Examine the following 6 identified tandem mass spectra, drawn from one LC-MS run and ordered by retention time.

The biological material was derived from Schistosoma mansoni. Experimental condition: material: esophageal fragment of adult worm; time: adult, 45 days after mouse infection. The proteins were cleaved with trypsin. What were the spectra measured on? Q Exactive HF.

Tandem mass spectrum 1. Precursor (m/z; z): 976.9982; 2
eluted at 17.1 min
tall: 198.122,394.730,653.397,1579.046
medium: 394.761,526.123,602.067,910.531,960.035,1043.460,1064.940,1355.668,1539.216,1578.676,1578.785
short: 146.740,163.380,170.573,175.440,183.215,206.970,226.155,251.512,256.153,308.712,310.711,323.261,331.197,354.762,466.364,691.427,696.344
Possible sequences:
  EKPKDSNEDEKPPKPSK | 90%
Source protein: Elongation factor 1-gamma, putative (G4LXB1) | Species: Schistosoma mansoni
Peak assignments: 331.20 (y3); 653.40 (y6); 910.53 (y8); 1355.67 (y12); 1043.46 (b9)

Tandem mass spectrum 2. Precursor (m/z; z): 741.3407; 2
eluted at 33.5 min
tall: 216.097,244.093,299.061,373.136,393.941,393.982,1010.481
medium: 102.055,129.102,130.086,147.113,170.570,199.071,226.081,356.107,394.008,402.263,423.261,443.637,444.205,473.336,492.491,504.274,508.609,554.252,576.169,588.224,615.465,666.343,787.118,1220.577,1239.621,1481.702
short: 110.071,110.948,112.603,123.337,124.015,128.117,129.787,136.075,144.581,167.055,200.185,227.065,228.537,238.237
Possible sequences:
  NEEVTENNEYIK | 99%
Source protein: Novel acetylcholine receptor chaperone (G4VPM3) | Species: Schistosoma mansoni
Peak assignments: 147.11 (y1); 423.26 (y3); 666.34 (y5); 1010.48 (y8); 244.09 (b2); 373.14 (b3); 129.10 (y1-18); 130.09 (y1-17); 1220.58 (y10-18); 226.08 (b2-18); 227.07 (b2-17); 356.11 (b3-17); 216.10 (a2); 102.06 (imm(E)); 136.08 (imm(Y))

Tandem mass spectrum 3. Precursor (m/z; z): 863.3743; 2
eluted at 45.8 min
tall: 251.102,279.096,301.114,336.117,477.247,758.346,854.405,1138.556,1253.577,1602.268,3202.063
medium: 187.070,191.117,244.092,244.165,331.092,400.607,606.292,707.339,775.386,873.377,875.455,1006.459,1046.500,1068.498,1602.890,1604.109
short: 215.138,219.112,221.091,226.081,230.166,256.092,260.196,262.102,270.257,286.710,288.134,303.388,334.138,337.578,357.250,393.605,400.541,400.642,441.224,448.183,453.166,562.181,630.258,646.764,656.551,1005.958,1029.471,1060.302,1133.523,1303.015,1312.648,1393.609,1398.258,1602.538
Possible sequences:
  AFDGSDSGDVSTDDLPK | 90%
Peak assignments: 244.17 (y2); 357.25 (y3); 775.39 (y7); 1046.50 (y10); 1133.52 (y11); 219.11 (b2); 334.14 (b3); 758.35 (y7-17); 1029.47 (y10-17); 191.12 (a2)
Likely co-fragmented peptide: DYGENPPTSC[Carbamidomethyl]SKDGVQFTEGC[Carbamidomethyl]IK (3+), giving 260.20 (y2); 279.10 (b2); 336.12 (b3); 477.25 (y4); 606.29 (y5); 707.34 (y6); 854.41 (y7); 1138.56 (y10); 1253.58 (y11)

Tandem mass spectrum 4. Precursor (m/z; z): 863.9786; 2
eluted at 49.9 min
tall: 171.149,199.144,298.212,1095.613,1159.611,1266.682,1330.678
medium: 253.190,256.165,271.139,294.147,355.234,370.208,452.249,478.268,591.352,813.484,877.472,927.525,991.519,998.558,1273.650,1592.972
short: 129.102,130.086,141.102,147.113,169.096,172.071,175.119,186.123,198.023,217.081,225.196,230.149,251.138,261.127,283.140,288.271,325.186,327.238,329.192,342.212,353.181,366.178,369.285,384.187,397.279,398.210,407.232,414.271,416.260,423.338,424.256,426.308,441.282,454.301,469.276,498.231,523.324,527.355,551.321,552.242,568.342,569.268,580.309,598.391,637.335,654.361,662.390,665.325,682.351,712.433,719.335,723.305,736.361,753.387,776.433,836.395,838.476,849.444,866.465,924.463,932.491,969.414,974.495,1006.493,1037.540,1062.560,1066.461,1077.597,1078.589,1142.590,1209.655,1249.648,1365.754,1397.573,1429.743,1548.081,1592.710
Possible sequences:
  VVVVGNPANTNALALM[Oxidation]K | 99%
Source protein: Malate dehydrogenase (G4V7Z7) | Species: Schistosoma mansoni
Peak assignments: 147.11 (y1); 294.15 (y2); 407.23 (y3); 478.27 (y4); 591.35 (y5); 662.39 (y6); 776.43 (y7); 877.47 (y8); 991.52 (y9); 1062.56 (y10); 1159.61 (y11); 580.31 (y11^2); 1273.65 (y12); 637.34 (y12^2); 1330.68 (y13); 1429.74 (y14); 199.14 (b2); 298.21 (b3); 397.28 (b4); 454.30 (b5); 568.34 (b6); 129.10 (y1-18); 130.09 (y1-17); 230.15 (y2-64); 414.27 (y4-64); 527.36 (y5-64); 598.39 (y6-64); 712.43 (y7-64); 813.48 (y8-64); 927.53 (y9-64); 974.50 (y9-17); 998.56 (y10-64); 1095.61 (y11-64); 1142.59 (y11-17); 1209.66 (y12-64); 1266.68 (y13-64); 1365.75 (y14-64); 551.32 (b6-17); 171.15 (a2); 369.29 (a4); 426.31 (a5); 141.10 (PA-28 internal); 169.10 (PA internal); 172.07 (GN internal); 256.17 (VVG internal); 261.13 (LM[Oxidation] internal); 271.14 (VGN internal); 283.14 (NPA internal); 355.23 (VVVG internal); 370.21 (VVGN internal); 384.19 (PANT internal); 498.23 (PANTN internal); 569.27 (PANTNA internal)

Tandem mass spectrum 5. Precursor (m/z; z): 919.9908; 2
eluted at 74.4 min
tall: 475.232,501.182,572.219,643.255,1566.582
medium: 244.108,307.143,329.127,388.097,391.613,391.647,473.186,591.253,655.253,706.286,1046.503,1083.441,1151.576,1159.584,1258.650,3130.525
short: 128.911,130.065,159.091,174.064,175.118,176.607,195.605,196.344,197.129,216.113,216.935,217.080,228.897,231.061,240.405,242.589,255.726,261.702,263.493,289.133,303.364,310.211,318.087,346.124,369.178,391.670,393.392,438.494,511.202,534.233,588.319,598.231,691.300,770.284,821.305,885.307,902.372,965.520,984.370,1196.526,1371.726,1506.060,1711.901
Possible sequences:
  VGDPVIVLLNNGAWSER | 90%
Peak assignments: 175.12 (y1); 1046.50 (y9); 1159.58 (y10); 1258.65 (y11); 1371.73 (y12); 369.18 (b4); 159.09 (imm(W))

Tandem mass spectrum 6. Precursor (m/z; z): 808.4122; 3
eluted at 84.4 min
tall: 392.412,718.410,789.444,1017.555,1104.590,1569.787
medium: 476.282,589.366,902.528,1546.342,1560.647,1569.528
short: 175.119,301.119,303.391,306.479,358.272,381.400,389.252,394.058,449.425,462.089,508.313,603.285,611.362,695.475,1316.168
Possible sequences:
  VSYELQNSGDLISDIAEISTIR | 90%
Peak assignments: 175.12 (y1); 389.25 (y3); 476.28 (y4); 589.37 (y5); 718.41 (y6); 789.44 (y7); 902.53 (y8); 1017.56 (y9); 1104.59 (y10)